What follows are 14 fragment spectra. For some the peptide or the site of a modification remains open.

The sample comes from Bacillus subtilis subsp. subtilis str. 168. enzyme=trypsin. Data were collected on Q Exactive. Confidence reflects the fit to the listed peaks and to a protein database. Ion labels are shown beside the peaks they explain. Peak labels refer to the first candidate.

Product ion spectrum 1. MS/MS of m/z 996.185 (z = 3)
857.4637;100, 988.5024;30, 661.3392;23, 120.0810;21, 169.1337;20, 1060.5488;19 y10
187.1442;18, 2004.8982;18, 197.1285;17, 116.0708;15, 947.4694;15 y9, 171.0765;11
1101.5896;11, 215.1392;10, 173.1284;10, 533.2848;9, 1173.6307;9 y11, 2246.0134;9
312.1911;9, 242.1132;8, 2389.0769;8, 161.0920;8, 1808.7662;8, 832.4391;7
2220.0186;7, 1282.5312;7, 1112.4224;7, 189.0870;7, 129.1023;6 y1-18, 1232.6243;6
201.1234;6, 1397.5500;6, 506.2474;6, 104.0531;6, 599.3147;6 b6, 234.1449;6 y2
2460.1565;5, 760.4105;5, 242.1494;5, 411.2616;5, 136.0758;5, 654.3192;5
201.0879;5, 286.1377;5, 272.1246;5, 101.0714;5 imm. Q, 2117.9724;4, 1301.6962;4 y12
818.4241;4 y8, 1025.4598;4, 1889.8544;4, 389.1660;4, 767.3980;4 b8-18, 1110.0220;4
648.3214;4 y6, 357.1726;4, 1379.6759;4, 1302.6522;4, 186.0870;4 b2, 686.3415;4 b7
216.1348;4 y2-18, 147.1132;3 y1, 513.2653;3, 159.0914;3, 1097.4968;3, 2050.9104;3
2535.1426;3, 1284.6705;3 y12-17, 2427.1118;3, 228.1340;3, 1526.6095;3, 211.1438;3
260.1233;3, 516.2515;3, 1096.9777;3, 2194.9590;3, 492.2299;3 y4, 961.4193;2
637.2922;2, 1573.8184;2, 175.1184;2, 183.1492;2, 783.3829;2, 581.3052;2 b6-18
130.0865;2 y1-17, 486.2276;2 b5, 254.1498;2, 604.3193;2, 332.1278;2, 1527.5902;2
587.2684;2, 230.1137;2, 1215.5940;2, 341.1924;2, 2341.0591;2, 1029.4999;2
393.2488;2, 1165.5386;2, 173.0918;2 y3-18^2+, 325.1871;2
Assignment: GQTQALSVC[+71.0371]TLGALGDVQILD[+14.0157]GLGVEESK
Certainty: very weak
Other candidates: GQTQALSVC[+71.0371]TLGALGDVQILDGLGVEE[+14.0157]SK, very weak; GQTQALSVC[+71.0371]TLGALGDVQILDGLGVE[+14.0157]ESK, very weak
Too few site-determining ions to place the modification firmly.
Observed mass: 2985.533 Da

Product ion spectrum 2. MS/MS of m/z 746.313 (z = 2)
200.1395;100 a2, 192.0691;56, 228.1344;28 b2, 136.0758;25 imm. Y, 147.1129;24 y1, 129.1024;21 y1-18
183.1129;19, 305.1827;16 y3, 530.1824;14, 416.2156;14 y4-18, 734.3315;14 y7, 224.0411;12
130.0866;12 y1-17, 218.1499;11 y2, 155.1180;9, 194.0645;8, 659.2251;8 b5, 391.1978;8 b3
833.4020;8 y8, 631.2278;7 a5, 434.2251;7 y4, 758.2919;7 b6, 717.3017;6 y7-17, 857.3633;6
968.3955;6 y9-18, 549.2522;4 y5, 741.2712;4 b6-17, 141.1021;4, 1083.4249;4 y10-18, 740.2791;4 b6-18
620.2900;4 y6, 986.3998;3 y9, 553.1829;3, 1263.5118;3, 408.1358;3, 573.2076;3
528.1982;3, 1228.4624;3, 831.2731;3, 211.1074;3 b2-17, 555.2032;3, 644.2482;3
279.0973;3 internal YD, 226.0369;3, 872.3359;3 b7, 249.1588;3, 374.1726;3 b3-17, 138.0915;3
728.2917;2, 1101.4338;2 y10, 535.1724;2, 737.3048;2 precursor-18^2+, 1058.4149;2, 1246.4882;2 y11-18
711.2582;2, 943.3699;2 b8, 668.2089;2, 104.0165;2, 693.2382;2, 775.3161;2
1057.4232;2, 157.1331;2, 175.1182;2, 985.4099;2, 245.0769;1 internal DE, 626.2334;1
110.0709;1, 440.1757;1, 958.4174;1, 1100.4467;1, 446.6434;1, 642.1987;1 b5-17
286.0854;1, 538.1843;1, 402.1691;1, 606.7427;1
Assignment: NLYDEVNADESAK + an aluminium ion in place of three protons (+23.958 Da) (site open)
Certainty: strong
Protein match: UPF0342 protein YheA (yheA, O07542); Residues: 27-39; Observed mass: 1490.611 Da

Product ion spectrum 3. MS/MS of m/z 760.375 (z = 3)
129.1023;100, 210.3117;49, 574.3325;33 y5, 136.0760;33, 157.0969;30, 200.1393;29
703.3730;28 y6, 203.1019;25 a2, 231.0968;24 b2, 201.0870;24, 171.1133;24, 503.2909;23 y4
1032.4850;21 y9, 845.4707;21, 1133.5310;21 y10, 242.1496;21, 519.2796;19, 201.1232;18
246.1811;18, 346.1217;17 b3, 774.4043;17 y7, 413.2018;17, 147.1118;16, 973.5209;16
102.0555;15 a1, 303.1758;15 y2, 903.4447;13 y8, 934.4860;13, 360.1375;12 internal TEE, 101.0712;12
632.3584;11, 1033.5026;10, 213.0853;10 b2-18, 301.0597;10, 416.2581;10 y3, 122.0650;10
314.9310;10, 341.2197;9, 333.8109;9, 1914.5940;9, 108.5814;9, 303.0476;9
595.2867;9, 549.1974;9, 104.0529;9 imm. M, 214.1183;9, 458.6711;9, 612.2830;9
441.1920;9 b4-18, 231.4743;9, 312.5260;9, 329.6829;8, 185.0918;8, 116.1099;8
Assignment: ETDITALMTAVTEEAEASLNR[Methyl]
Certainty: strong
Protein match: Protein YloV (yloV, O34751); Residues: 151-171; Observed mass: 2278.103 Da

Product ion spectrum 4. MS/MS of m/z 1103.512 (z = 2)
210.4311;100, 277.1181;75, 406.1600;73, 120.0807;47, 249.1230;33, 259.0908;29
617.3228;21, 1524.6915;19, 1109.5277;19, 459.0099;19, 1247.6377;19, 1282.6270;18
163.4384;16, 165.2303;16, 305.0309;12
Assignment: no peptide assigned
Observed mass: 2205.009 Da

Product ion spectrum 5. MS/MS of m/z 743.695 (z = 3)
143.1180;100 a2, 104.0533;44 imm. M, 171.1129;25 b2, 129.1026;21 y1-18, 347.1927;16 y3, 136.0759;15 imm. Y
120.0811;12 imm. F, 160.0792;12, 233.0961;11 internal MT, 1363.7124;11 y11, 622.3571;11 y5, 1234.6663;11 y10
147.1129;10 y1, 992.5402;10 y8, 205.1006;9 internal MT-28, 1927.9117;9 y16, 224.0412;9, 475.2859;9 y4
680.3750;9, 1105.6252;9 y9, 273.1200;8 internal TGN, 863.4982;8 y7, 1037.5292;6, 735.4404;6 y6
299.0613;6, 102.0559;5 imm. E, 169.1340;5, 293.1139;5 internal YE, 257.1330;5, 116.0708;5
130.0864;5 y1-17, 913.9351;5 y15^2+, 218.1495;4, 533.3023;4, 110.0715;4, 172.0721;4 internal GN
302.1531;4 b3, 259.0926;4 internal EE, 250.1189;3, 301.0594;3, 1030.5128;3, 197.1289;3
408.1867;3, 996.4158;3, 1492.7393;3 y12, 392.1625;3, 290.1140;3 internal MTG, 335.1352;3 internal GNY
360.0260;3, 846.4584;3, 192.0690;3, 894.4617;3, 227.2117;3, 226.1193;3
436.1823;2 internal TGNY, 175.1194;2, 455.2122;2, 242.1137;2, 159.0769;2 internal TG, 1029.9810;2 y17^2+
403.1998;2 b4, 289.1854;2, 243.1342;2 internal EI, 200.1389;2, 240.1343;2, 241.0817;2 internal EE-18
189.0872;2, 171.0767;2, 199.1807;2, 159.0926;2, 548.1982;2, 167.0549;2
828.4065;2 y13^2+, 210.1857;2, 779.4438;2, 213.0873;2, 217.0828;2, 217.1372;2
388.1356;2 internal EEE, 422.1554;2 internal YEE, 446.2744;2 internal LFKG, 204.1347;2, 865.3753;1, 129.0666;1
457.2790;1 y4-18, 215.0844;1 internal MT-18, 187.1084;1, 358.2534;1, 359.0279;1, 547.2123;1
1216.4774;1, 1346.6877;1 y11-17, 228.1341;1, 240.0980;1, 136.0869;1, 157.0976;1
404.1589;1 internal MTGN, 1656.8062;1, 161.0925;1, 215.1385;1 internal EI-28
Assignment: GIMTGNYEEEIEQLFKGE[Methyl]K
Certainty: strong
Protein match: Methylthioribose-1-phosphate isomerase (mtnA, O31662); Residues: 333-351; Observed mass: 2228.063 Da

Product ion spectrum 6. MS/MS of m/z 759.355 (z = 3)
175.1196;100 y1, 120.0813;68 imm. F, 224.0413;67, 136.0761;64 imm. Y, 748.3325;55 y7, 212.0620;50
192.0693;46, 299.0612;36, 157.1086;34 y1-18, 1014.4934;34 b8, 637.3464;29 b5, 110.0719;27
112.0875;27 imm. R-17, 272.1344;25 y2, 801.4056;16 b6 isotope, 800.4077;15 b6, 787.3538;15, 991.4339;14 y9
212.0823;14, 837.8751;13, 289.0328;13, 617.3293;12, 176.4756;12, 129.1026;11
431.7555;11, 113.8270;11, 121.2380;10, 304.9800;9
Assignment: RYGFIYVDRDNEGNGTFN[Ammonia-loss]R
Certainty: very weak
Other candidates: RYGFIYVDRDNEGN[Ammonia-loss]GTFNR, very weak
Too few site-determining ions to place the modification firmly.
Observed mass: 2275.043 Da

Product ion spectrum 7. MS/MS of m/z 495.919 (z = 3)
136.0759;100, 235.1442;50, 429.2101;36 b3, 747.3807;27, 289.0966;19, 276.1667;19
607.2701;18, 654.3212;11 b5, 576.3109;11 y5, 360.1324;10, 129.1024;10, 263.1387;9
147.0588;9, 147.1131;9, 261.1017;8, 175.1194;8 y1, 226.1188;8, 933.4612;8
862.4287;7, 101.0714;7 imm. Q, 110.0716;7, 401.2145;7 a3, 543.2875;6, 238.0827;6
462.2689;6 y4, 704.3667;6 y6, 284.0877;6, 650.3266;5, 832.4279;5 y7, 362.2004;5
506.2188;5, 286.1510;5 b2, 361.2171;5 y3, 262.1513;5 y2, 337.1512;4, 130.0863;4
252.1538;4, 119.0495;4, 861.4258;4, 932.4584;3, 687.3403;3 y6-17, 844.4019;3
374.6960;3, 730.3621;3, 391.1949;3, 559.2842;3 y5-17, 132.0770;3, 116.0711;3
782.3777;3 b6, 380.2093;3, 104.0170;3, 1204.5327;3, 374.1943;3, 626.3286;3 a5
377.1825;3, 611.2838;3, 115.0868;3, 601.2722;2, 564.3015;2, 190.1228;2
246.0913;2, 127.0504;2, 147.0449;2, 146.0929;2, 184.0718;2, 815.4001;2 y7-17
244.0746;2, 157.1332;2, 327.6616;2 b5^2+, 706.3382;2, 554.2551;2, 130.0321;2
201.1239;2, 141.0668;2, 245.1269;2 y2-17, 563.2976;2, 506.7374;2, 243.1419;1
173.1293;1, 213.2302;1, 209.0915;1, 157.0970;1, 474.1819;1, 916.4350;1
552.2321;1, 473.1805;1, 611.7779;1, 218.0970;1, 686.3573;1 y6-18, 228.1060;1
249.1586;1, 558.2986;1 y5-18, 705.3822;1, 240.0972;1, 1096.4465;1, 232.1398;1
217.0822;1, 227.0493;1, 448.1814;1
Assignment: REE[Methyl]PQQQNTVSR
Certainty: moderate
Observed mass: 1484.735 Da

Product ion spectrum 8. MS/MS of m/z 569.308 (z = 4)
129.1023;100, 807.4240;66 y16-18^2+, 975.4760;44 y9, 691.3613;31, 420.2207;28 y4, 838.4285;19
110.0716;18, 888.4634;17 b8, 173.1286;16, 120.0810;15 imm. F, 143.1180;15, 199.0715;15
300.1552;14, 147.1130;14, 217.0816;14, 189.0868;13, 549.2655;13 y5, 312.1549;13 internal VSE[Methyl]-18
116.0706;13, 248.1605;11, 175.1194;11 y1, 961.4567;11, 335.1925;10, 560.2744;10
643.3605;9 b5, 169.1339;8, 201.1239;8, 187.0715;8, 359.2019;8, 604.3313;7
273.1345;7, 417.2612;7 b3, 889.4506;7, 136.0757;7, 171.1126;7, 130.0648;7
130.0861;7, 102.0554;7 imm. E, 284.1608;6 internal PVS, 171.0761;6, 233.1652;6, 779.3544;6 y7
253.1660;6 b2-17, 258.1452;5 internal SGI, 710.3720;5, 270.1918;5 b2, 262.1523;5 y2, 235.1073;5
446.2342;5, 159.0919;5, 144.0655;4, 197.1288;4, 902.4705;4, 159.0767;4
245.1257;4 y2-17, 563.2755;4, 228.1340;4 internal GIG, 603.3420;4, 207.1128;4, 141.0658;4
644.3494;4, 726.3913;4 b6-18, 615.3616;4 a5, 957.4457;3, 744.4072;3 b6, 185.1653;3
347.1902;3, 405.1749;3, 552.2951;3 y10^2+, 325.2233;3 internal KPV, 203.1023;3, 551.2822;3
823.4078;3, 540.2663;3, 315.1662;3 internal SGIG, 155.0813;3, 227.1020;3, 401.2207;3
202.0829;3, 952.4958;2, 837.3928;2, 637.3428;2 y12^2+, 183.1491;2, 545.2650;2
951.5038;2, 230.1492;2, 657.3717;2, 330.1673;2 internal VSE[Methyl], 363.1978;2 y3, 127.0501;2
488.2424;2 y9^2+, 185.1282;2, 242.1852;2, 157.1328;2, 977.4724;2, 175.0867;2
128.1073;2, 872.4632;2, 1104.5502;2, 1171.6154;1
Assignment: IRFPETSGIGIKPVSE[Methyl]EGTSR
Certainty: weak
Other candidates: IRFPETSGIGIKPVSEE[Methyl]GTSR, very weak
Too few site-determining ions to place the modification firmly.
Protein match: Isocitrate dehydrogenase [NADP] (icd, P39126); Residues: 179-199; Observed mass: 2273.203 Da

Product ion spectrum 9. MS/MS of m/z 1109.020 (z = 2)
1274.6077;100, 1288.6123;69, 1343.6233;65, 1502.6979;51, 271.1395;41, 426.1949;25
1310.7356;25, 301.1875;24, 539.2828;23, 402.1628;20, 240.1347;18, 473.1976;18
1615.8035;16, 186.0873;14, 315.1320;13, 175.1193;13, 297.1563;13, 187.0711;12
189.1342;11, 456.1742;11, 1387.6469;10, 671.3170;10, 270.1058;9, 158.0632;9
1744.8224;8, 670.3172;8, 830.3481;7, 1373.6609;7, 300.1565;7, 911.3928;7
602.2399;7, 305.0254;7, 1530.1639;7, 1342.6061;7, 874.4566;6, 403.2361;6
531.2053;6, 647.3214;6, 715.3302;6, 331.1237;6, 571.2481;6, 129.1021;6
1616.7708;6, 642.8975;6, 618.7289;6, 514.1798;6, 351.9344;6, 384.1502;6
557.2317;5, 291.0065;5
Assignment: no reliable match
Observed mass: 2216.025 Da

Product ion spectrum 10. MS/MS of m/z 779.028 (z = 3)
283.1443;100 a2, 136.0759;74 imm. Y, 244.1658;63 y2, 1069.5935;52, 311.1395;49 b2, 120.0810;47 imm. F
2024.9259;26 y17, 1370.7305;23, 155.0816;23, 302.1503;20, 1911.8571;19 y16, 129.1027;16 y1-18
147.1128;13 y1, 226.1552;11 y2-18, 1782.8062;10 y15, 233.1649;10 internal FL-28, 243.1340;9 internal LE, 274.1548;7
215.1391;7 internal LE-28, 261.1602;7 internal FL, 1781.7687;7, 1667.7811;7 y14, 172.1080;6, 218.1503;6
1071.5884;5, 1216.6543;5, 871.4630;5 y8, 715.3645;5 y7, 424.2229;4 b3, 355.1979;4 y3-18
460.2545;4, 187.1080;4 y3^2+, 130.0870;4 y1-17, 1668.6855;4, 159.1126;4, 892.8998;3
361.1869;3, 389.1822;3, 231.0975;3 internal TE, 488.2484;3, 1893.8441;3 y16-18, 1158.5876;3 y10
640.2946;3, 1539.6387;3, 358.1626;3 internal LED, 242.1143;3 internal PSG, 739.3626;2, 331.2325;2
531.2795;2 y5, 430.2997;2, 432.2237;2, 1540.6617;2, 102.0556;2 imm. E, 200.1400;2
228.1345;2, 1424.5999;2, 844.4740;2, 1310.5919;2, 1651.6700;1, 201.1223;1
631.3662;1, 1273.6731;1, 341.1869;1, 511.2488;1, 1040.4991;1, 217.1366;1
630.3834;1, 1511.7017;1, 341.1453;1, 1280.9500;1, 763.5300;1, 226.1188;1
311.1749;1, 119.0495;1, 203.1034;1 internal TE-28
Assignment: YFLEDGSW[+31.9898]FC[+71.0371]LRPSGTEPK
Certainty: very weak
Observed mass: 2334.062 Da

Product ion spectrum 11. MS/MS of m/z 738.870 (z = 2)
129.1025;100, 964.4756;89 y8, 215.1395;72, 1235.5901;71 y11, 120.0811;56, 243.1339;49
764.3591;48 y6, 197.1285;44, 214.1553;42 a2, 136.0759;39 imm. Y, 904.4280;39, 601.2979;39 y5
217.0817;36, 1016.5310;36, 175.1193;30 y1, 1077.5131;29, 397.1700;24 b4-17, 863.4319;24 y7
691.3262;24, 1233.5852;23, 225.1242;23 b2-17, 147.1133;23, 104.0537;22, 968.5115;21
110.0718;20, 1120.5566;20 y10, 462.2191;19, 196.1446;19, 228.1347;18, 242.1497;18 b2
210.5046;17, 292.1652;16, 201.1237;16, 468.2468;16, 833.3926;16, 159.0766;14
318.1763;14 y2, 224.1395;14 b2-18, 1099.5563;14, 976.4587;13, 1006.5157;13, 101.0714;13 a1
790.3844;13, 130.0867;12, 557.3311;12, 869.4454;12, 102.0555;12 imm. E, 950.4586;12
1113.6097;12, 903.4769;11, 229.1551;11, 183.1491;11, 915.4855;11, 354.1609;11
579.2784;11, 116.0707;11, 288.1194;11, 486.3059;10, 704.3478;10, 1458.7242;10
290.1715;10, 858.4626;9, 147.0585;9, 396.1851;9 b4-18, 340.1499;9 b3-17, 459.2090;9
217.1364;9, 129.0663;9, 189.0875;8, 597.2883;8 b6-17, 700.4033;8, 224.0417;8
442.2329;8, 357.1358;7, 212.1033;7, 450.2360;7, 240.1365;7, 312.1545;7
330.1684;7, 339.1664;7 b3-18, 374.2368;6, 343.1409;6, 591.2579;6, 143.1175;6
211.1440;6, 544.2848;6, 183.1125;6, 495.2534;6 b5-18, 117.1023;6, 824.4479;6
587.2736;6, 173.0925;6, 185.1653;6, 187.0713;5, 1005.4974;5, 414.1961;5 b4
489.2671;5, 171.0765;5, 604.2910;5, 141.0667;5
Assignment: QLDGVTVYGPEE[Methyl]R
Certainty: strong
Protein match: Cysteine desulfurase SufS (sufS, O32164); Residues: 316-328; Observed mass: 1475.725 Da

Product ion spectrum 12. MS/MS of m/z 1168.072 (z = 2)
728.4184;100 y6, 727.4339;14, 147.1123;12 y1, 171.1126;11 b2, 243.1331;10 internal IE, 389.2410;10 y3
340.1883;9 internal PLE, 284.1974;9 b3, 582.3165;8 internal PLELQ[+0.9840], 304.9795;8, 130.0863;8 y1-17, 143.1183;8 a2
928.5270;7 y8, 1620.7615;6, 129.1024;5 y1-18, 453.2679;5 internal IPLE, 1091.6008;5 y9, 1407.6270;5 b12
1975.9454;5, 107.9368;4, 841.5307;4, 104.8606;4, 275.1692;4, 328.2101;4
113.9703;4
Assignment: AVIEC[+71.0371]EDADNLYSIPLELQ[+0.9840]K
Certainty: strong
Protein match: CTP synthase (pyrG, P13242); Residues: 235-254; Observed mass: 2334.129 Da

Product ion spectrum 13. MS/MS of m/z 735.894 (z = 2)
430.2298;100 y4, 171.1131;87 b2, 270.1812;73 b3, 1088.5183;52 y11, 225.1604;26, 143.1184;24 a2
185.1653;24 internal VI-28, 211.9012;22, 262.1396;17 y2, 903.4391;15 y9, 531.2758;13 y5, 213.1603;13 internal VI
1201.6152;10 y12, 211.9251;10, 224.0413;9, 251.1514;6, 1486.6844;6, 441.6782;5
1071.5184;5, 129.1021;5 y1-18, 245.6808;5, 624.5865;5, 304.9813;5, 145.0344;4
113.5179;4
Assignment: VAVIGQSGN[Deamidated]LTPADK
Certainty: strong
Protein match: Pyrimidine-nucleoside phosphorylase (pdp, P39142); Residues: 148-162; Observed mass: 1469.773 Da

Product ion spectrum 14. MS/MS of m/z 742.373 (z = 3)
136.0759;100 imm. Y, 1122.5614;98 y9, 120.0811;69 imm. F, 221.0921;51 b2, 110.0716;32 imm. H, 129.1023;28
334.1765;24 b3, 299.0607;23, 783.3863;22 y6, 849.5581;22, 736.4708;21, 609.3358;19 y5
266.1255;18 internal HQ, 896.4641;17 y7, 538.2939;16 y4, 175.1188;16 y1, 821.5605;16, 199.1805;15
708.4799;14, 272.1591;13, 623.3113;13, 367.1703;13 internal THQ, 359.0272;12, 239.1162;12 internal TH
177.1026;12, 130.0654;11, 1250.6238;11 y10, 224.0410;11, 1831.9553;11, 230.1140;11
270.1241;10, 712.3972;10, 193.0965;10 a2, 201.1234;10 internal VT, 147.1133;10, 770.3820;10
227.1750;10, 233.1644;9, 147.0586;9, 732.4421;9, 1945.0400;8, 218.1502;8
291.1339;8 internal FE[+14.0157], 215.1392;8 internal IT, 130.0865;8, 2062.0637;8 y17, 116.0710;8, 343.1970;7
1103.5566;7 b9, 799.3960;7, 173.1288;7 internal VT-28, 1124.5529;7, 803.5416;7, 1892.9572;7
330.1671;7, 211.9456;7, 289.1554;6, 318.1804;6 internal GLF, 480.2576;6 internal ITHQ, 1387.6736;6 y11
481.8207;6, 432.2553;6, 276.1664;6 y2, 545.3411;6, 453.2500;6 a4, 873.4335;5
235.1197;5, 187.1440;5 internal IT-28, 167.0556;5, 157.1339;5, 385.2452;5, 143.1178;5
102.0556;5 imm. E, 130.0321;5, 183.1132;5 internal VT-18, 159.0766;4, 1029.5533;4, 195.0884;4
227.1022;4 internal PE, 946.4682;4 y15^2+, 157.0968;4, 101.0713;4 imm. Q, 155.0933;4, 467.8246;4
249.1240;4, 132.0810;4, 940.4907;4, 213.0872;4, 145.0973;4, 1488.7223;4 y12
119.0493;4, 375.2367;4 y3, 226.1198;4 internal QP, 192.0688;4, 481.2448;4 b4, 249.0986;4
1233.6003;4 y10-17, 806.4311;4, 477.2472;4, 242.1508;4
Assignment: YGLFE[+14.0157]ITHQPELC[+71.0371]AYVTR
Certainty: weak
Observed mass: 2224.097 Da